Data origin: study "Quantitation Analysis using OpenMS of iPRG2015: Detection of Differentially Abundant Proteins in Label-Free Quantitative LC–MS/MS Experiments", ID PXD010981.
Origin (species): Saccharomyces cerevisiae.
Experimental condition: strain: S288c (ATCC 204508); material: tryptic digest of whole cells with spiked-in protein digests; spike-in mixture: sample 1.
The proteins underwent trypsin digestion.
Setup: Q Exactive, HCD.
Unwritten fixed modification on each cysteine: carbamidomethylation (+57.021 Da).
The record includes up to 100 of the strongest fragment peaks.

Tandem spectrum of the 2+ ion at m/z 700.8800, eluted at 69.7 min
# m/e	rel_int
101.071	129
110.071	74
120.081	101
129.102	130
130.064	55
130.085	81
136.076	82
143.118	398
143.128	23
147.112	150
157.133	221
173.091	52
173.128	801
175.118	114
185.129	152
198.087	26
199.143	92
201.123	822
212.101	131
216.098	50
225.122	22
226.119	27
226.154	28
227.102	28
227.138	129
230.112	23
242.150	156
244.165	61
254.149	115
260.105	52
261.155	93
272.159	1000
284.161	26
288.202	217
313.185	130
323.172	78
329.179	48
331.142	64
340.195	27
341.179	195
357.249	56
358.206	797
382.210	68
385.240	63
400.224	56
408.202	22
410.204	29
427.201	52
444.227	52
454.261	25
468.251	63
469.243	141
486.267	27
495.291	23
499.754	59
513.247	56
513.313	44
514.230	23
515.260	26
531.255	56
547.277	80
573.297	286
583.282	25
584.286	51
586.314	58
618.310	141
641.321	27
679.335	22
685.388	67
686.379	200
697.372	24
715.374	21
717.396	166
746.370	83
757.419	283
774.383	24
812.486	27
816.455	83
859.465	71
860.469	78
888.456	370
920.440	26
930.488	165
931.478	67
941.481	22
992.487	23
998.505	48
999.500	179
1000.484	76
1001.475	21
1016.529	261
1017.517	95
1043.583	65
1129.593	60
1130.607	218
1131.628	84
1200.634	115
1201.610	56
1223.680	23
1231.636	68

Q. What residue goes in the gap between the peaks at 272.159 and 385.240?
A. That is a gap of 113.081, so it matches leucine or isoleucine (L/I) (residue mass 113.084).

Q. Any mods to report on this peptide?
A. None to report.

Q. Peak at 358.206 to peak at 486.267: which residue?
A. Subtraction gives 128.061, which matches the residue mass of glutamine (Q) (128.059).

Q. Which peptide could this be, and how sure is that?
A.
#1 SIAIQMALSQPNK	0.99

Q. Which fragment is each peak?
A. [(101.071, "imm Q"), (129.102, "y1-H2O"), (130.085, "y1-NH3"), (147.112, "y1"), (157.133, "int(IA-CO)"), (173.128, "a2"), (185.129, "int(IA)"), (198.087, "int(SQ-H2O)"), (201.123, "b2"), (212.101, "int(PN)"), (216.098, "int(SQ)"), (226.119, "int(QP)"), (242.150, "int(IQ)"), (244.165, "a3"), (254.149, "b3-H2O"), (260.105, "int(QM)"), (261.155, "y2"), (272.159, "b3"), (313.185, "int(AIQ)"), (329.179, "int(LSQ)"), (331.142, "int(QMA)"), (340.195, "y3-H2O"), (341.179, "y3-NH3"), (357.249, "a4"), (358.206, "y3"), (385.240, "b4"), (444.227, "int(AIQM)"), (468.251, "y4-H2O"), (469.243, "y4-NH3"), (486.267, "y4"), (495.291, "b5-H2O"), (499.754, "y9-H2O 2+"), (573.297, "y5"), (686.379, "y6"), (697.372, "b7-H2O"), (715.374, "b7"), (757.419, "y7"), (888.456, "y8"), (998.505, "y9-H2O"), (999.500, "y9-NH3"), (1129.593, "y10"), (1200.634, "y11")]

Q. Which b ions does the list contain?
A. b2, b3, b4 and b7.